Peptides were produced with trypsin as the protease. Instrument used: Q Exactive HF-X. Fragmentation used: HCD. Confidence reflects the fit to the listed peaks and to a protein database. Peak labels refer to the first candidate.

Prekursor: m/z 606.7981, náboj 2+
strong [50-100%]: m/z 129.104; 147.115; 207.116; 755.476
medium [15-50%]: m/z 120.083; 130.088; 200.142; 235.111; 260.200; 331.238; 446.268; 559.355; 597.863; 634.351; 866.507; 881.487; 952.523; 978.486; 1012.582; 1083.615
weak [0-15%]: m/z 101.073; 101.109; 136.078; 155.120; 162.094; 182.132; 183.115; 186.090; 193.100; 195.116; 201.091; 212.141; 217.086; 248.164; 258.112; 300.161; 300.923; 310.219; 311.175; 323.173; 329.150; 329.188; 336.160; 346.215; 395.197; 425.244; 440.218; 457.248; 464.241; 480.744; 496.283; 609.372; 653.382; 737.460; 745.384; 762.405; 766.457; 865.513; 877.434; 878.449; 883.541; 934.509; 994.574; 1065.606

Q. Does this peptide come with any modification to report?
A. The answer is no.

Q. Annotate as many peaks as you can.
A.
147.12: y1
248.16: y2
464.24: y4
634.35: y6
762.41: y7
877.43: y8
978.49: y9
235.11: b2
336.16: b3
129.10: y1-H2O
130.09: y1-NH3
745.38: y7-NH3
480.74: y9-H2O^2
207.12: a2
101.07: immonium Q
101.11: immonium K
120.08: immonium F

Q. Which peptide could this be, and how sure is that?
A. SFTDQGLSETK 0.99

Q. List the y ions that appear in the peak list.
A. y1, y2, y4, y6, y7, y8 and y9.